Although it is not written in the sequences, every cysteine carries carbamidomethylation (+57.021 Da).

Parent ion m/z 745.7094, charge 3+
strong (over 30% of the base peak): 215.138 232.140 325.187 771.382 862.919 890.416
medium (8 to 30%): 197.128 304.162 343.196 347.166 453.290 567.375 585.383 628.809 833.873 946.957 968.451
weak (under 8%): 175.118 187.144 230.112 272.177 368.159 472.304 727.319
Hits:
1. LTQILEDAVSEHQPPMVN[Deamidated]GR	90%
Matched intensity: 73%; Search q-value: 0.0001; From protein: GTPase Der (der, Q88PJ3); Observed mass: 2234.106 Da
Interpreted peaks:
* 175.118 = y1
* 187.144 = a2
* 197.128 = b2-H2O
* 215.138 = b2
* 230.112 = int(TQ)
* 232.140 = y2
* 325.187 = b3-H2O
* 343.196 = b3
* 347.166 = y3
* 771.382 = y7
* 833.873 = y15²⁺
* 890.416 = y16²⁺
* 946.957 = y17²⁺

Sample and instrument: The sample was obtained from Pseudomonas putida KT2440. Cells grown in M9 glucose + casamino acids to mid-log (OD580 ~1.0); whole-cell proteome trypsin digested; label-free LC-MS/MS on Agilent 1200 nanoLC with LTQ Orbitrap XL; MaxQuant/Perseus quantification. Sample details: strain: PaW85 (KT2440 isogenic); material: whole cells; genotype: truA deletion; medium: M9 glucose + casamino acids; time: mid-log phase. Peptides were produced with trypsin as the protease. The experiment used LTQ Orbitrap XL as its mass spectrometer.